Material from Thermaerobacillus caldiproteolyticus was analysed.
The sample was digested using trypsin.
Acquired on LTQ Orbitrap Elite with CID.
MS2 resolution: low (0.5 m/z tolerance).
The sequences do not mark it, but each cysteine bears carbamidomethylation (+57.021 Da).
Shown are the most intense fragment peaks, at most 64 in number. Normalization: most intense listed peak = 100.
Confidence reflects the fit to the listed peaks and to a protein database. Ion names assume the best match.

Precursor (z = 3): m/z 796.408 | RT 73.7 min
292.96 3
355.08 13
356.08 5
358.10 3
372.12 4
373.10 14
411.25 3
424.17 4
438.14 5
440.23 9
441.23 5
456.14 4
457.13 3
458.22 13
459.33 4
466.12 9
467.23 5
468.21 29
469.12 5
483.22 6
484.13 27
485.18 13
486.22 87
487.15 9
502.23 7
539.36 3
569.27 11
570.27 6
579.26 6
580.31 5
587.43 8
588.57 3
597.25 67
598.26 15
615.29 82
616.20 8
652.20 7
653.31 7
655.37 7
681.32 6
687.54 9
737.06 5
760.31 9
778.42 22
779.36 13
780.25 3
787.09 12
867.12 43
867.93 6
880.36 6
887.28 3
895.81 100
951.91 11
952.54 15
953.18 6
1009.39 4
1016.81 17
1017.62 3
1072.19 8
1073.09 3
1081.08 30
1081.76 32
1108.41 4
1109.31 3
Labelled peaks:
895.81 y17++
597.25 y17+++
867.12 y16++
1081.08 y20++
1016.81 y19++
951.91 y18++
687.54 y13++
655.37 b6
737.06 y14++
Proposed sequence: IIEELGPYVANTHTESNIASTK
Probability correct: 0.90
Runners-up: none in contention
Monoisotopic mass: 2386.2016 Da
From protein: Selenocysteine lyase/cysteine desulfurase (HNR31_002606, A0A7V9Z850)
Protein positions: 64-85
Observed mass: 2386.202 Da
Stretches of unproven order: P7-Y8, A10-K22